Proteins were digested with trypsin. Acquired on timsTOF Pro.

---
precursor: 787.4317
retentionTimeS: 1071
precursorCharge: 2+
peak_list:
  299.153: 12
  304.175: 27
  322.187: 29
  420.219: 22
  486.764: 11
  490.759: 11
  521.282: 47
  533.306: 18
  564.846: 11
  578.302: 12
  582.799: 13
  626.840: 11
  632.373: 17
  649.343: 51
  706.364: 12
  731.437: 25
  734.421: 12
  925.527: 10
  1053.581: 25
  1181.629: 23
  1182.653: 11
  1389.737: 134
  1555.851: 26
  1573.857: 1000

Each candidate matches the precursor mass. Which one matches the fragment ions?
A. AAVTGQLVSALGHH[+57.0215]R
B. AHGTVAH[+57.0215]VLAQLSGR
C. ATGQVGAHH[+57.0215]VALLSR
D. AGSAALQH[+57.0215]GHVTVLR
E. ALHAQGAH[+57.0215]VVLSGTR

Candidate E, ALHAQGAH[+57.0215]VVLSGTR.

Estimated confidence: fairly confident, 90%
Fragment ions: {"420.219": "y4", "533.306": "y5", "632.373": "y6", "731.437": "y7", "925.527": "y8", "1053.581": "y10", "1181.629": "y11", "626.840": "y12^2+", "1389.737": "y13", "322.187": "b3", "521.282": "b5", "578.302": "b6", "649.343": "b7", "304.175": "b3-18", "1573.857": "prec"}